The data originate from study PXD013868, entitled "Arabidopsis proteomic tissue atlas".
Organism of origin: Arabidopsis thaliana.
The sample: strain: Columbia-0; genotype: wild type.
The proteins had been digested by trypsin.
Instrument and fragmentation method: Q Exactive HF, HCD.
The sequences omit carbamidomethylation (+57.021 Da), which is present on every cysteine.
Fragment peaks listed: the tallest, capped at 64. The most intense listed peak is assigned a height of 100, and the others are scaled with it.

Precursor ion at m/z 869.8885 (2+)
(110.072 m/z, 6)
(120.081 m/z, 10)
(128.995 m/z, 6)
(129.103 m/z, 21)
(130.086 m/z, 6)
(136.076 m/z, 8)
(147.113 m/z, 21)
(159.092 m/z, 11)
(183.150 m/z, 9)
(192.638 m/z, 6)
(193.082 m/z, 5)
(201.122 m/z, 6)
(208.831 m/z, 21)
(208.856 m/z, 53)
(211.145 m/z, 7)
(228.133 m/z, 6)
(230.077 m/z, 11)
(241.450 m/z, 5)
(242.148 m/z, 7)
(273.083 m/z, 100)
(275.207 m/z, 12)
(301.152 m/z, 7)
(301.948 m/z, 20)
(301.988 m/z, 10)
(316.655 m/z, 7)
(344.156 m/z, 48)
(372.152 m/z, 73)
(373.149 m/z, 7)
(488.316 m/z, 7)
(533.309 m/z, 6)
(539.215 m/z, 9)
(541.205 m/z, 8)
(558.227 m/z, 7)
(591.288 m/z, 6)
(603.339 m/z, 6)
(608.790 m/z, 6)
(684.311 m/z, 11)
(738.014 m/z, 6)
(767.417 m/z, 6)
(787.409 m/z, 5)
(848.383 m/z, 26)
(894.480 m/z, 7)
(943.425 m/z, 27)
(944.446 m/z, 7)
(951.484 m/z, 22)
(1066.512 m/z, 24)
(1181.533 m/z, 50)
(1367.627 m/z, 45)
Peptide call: (carb)-GGDVWDDGGAYDNVKK (prob. 85%)
Modified residues: carbamylation on the N-terminus | Molecular formula: C74H107N21O28 | Calculated monoisotopic mass: 1737.7594 Da | Explained intensity: 61% | Backbone bonds with an ion: 10 of 15 | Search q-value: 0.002 | Neutral mass: 1737.762 Da | Stretches of unproven order: G1-D3, G9-Y11, N13-V14
Ion assignments: y(1)-H2O = 129.103 | y(1)-NH3 = 130.086 | imm(Y) = 136.076 | y(1) = 147.113 | imm(W) = 159.092 | internal-DN = 230.077 | b(3) = 273.083 | y(2) = 275.207 | a(4) = 344.156 | b(4) = 372.152 | y(4) = 488.316 | b(5) = 558.227 | y(5) = 603.339 | y(12)^2 = 684.311 | y(8) = 894.480 | y(9) = 951.484 | y(10) = 1066.512 | y(11) = 1181.533 | y(12) = 1367.627